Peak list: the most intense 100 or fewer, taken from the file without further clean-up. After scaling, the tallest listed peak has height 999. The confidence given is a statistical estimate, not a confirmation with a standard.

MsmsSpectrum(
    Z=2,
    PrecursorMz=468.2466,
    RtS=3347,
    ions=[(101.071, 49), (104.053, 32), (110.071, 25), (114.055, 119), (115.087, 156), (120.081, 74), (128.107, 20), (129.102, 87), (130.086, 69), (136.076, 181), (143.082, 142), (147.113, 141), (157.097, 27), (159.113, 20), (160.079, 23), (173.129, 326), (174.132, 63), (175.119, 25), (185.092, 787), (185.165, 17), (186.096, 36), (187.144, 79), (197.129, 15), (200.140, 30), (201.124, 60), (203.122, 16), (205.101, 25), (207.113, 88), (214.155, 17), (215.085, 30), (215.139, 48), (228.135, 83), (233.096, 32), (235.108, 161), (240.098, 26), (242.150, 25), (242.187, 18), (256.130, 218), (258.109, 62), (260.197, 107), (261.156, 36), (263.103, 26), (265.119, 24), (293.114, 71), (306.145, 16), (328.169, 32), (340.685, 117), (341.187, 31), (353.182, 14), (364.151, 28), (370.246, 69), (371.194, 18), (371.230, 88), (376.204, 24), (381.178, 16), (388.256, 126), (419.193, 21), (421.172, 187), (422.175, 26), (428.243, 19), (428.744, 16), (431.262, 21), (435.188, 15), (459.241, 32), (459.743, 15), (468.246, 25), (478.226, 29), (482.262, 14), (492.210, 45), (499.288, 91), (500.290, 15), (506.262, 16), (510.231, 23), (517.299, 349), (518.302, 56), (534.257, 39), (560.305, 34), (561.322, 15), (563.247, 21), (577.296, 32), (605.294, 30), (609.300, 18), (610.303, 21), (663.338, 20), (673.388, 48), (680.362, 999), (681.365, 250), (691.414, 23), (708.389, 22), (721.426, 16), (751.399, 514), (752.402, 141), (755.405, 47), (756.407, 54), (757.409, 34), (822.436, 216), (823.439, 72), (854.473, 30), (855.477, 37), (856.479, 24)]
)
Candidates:
1) [+42.0106]-AAAYEQLK [0.99]
Mods: acetylation on the N-terminus
Calculated monoisotopic mass: 934.4760 Da
Precursor mass error: +2.8 ppm
Cleavages seen: 7 of 7
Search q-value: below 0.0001
From protein: Phosphatidylinositol-3-phosphatase SAC1 (Sacm1l, A0A8C2LW02)
Position in protein: 2-9
Protein's organism: Cricetulus griseus
Fragment annotation: 680.36 is y5; 185.09 is b2; 751.40 is y6; 517.30 is y4; 681.37 is y5 M+1; 256.13 is b3; 822.44 is y7; 421.17 is int(YEQ); 136.08 is imm. Y; 235.11 is int(AY); 115.09 is int(AA-CO); 143.08 is int(AA); 752.40 is y6 M+1; 147.11 is y1; 388.26 is y3; 114.06 is b1; 340.69 is y5(2+); 260.20 is y2; 499.29 is y4-H2O; 207.11 is int(AY-CO); 371.23 is y3-NH3; 129.10 is y1-H2O; 228.14 is a3; 823.44 is y7 M+1; 293.11 is int(YE); 370.25 is y3-H2O; 130.09 is y1-NH3; 258.11 is int(EQ); 518.30 is y4 M+1; 101.07 is imm. Q; 492.21 is int(AYEQ); 534.26 is int(YEQL); 186.10 is b2 M+1; 459.24 is precursor-H2O(2+); 341.19 is y5(2+) M+1; 364.15 is int(AYE); 157.10 is a2; 422.18 is int(YEQ) M+1; 240.10 is int(EQ-H2O); 242.15 is int(QL); 468.25 is precursor(2+); 265.12 is int(YE-CO); 376.20 is y6(2+); 419.19 is b4; 663.34 is y5-NH3; 242.19 is y2-H2O; 371.19 is int(EQL); 214.16 is int(QL-CO); 306.15 is int(AAY); 435.19 is int(AAYE); 459.74 is precursor-H2O(2+) M+1; 500.29 is y4-H2O M+1; 353.18 is int(EQL-H2O)

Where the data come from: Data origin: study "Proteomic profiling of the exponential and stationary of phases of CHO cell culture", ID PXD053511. The sample was obtained from Cricetulus griseus. Digestion of the proteins employed trypsin. Tandem mass spectra were obtained on Orbitrap Eclipse by means of HCD fragmentation.